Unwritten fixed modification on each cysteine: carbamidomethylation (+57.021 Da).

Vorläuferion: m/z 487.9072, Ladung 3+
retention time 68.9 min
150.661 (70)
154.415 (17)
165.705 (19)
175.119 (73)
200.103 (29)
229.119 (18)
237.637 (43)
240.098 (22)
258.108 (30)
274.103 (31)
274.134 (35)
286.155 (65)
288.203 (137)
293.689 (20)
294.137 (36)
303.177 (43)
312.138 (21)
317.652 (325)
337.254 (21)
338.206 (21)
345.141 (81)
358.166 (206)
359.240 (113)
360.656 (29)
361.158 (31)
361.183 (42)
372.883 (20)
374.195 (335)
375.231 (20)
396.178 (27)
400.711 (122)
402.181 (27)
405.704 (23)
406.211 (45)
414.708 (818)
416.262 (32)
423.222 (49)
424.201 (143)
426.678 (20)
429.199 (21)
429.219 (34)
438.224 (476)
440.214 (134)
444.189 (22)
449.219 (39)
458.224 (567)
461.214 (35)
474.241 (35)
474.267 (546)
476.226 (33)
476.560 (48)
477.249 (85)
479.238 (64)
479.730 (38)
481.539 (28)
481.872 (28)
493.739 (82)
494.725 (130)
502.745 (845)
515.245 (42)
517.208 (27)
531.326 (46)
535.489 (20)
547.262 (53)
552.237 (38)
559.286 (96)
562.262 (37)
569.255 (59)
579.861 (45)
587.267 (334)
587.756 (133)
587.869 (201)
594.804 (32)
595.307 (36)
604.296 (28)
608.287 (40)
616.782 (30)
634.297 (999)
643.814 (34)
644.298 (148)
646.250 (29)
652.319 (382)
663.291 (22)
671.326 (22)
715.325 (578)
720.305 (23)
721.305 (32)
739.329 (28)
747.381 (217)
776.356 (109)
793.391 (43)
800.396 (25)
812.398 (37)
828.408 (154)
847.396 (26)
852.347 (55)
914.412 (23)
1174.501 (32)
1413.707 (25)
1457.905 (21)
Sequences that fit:
1. SADALEQLCDALR 99%
PTMs: only the fixed ones; Elemental formula: C59H100N18O23S; Theoretical neutral mass: 1460.6929 Da; Share of listed intensity explained: 63%; Bond coverage: 11 of 12; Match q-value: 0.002; Precursor neutral mass: 1460.700 Da; Cleavage: one end was not made by the enzyme; Order not fixed by the main ion series: S1-A2
Interpreted peaks: y1 +R (175.12), y2 +L (288.20), y3 +A (359.24), y4 +D (474.27), y4 2+ (237.64), y5 +C (634.30), y5 2+ (317.65), y6 +L (747.38), y6 2+ (374.20), y7 2+ +Q (438.22), y8 2+ +E (502.75), y9 2+ +L (559.29), y10 2+ +A (594.80), y11 2+ +D (652.32), b3 +SAD (274.10), b4 +A (345.14), b5 +L (458.22), b6 +E (587.27), b7 +Q (715.33), b8 +L (828.41), b11 +CDA (1174.50), y7-H2O 2+ (429.22), y8-H2O 2+ (493.74), b5-H2O (440.21), b6-H2O (569.26), int. EQ-H2O (240.10), int. EQ (258.11), int. QLC (402.18), int. DALE (429.20), int. QLCD (517.21), y10 2+ 13C (595.31)

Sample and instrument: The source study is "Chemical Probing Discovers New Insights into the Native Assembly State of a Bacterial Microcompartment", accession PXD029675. Species: Salmonella enterica subsp. enterica serovar Typhimurium str. LT2. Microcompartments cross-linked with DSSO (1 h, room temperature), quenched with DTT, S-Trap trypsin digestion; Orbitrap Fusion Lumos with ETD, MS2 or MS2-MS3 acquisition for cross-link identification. The sample: strain: LT2; treatment: DSSO cross-linker. Cleavage enzyme: trypsin. Instrument = Orbitrap Fusion Lumos; fragmentation = CID.